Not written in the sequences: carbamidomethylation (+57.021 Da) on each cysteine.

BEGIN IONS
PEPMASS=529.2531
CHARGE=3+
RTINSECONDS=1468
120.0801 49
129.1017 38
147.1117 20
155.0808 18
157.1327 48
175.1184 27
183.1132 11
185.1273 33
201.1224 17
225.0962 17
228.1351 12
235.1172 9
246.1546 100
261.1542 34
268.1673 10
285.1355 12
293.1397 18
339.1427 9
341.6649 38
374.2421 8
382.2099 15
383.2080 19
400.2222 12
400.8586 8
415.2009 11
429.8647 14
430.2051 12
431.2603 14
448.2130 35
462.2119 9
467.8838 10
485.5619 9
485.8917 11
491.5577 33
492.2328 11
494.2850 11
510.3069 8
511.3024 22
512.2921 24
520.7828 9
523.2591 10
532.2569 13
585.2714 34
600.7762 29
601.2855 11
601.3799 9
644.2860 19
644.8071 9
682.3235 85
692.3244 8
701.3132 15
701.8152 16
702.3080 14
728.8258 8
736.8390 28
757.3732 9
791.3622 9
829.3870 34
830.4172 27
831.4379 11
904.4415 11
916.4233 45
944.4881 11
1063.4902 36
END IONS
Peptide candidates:
  IANSHFSFPHSDAR: secure, 99%
Elemental formula: C70H100N22O21; Theoretical neutral mass: 1584.7433 Da; Mass error: -3.7 ppm; Source protein: Methyltransferase domain-containing protein (metl-13, Q17539); Taxon: Caenorhabditis elegans; Precursor neutral mass: 1584.737 Da
Ion assignments: 120.0801 -> imm F | 157.1327 -> a2 | 175.1184 -> y1 | 185.1273 -> b2 | 225.0962 -> int. SH | 235.1172 -> int. PH | 246.1546 -> y2 | 285.1355 -> int. HF | 293.1397 -> y5++ | 341.6649 -> y6++ | 415.2009 -> y7++ | 429.8647 -> y11+++ | 430.2051 -> y4-H2O | 448.2130 -> y4 | 491.5577 -> y13+++ | 492.2328 -> b9-H2O++ | 523.2591 -> b5 | 585.2714 -> y5 | 600.7762 -> y10++ | 682.3235 -> y6 | 701.3132 -> y12++ | 701.8152 -> y12++ isotope | 736.8390 -> y13++ | 829.3870 -> y7 | 916.4233 -> y8 | 1063.4902 -> y9

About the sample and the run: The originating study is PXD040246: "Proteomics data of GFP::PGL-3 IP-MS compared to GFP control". The analysed material came from Caenorhabditis elegans. Embryo extracts incubated with GFP-Trap beads, washed, boiled in SDS buffer, SDS-PAGE and in-gel digestion; nanoLC (C18, 73-min gradient) on Orbitrap Exploris 480 with FAIMS Pro (CV -45/-65), DDA, label-free quantification. Sample details: material: embryos; treatment: heat stress (26 °C); extract: GFP-Trap immunoprecipitation. Enzymatic digestion was performed using trypsin. Instrument: Orbitrap Exploris 480 (fragmentation by HCD).